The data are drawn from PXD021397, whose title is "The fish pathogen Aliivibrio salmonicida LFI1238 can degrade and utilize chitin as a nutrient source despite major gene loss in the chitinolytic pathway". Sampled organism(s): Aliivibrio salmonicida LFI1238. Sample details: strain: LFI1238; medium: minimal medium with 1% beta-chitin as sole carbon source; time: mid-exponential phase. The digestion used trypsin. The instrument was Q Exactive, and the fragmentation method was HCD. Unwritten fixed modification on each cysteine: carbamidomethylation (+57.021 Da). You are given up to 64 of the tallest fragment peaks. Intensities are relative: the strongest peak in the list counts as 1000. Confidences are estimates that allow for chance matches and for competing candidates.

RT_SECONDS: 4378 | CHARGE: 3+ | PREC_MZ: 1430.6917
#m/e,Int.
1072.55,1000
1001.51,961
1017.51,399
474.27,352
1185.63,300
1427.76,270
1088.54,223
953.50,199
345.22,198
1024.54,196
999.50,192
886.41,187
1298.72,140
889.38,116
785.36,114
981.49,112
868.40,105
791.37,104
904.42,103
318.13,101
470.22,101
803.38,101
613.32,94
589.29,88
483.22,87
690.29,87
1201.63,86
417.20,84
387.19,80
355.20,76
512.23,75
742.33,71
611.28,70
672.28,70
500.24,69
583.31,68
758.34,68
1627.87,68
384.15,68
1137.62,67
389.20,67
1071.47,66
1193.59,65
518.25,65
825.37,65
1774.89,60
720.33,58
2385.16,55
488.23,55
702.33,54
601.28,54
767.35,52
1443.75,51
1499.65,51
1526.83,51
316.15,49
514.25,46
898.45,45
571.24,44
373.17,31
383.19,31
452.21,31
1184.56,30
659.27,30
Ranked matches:
* TTDVTGDITLPEGVEMVM[+15.9949]PGDNVQM[+15.9949]TVELIAPIAMDEGLR, probability 50%
* TTDVTGDITLPEGVEM[+15.9949]VMPGDNVQM[+15.9949]TVELIAPIAMDEGLR, probability 45%
The peaks do not settle the modification site.
Taxon: Aliivibrio salmonicida | Measured neutral mass: 4289.053 Da
Interpreted peaks, assuming the first: 345.22 (y3+), 474.27 (y4+), 589.29 (y5+), 720.33 (y6+), 791.37 (y7+), 1001.51 (y9+), 1072.55 (y10+), 1185.63 (y11+), 1298.72 (y12+), 1427.76 (y13+), 1526.83 (y14+), 1627.87 (y15+), 1774.89 (y16+), 2385.16 (y22+), 318.13 (b3+), 417.20 (b4+), 518.25 (b5+), 690.29 (b7+), 803.38 (b8+), 904.42 (b9+), 1017.51 (b10+), 702.33 (y6-H2O+), 387.19 (y7-H2O++), 500.24 (b5-H2O+), 672.28 (b7-H2O+), 785.36 (b8-H2O+), 886.41 (b9-H2O+), 999.50 (b10-H2O+), 389.20 (a4+), 316.15 (int TDV), 373.17 (int DVTG), 383.19 (int PEGV), 384.15 (int PGDN), 483.22 (int PGDNV), 512.23 (int PEGVE), 611.28 (int PGDNVQ)